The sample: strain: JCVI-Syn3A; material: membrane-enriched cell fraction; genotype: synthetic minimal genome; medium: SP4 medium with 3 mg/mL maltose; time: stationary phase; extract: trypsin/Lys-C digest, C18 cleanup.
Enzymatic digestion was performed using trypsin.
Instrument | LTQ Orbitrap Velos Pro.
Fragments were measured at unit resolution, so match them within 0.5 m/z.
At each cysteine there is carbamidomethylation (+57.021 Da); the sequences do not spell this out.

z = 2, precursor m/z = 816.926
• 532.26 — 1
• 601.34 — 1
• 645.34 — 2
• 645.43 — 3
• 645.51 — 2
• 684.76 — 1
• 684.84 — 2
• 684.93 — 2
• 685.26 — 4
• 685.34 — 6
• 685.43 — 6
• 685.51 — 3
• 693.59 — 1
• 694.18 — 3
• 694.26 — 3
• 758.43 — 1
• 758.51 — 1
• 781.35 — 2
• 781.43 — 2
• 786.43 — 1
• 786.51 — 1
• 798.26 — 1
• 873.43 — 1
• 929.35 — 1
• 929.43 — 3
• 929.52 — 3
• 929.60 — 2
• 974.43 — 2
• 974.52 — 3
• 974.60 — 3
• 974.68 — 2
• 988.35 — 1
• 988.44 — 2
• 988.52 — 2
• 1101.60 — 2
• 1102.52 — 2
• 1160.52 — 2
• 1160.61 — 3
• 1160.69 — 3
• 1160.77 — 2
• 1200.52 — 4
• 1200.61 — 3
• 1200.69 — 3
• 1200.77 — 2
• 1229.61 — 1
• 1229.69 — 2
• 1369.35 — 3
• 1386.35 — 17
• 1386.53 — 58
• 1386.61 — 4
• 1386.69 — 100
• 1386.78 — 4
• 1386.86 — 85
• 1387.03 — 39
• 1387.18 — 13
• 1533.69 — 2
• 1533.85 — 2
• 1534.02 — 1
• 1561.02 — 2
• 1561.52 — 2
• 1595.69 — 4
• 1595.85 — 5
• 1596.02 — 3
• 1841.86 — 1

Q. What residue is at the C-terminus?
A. K, lysine.

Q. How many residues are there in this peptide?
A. Length: 15 residues.

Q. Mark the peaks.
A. y6 = 645.43, y9 = 974.52, y11 = 1160.61, y13 = 1386.69, y13++ = 694.18, y14 = 1533.85

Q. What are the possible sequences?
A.
1. VFPEGESEIIQSVAK	firm

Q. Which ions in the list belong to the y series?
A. y6, y9, y11, y13 and y14.

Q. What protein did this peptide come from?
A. Phosphate acetyltransferase (pta, A0AAE2EHK1, Mycoplasma mycoides), residues 21 to 35.